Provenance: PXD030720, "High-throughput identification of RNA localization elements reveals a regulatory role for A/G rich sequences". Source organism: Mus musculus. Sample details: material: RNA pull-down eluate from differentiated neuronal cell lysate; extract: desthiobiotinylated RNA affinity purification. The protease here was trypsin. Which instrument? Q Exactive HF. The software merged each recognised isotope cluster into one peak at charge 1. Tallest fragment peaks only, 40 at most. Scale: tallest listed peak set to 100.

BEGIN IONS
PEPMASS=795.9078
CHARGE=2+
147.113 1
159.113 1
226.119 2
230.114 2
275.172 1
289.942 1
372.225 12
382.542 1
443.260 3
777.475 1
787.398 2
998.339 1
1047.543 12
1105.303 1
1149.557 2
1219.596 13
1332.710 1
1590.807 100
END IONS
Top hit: MLTM(ox)IPMEQKPGAK
Reliability: 30%
Could also be: M(ox)LTMIPMEQKPGAK [15%]; MLTMIPM(ox)EQKPGAK [15%]; another sequence or form [40%]
Assigned peaks, taking the likeliest candidate: y1 +K (147.113); y3 +GA (275.172); y4 +P (372.225); b10 (1219.596); parent-NH3²⁺ (787.398); parent (1590.807)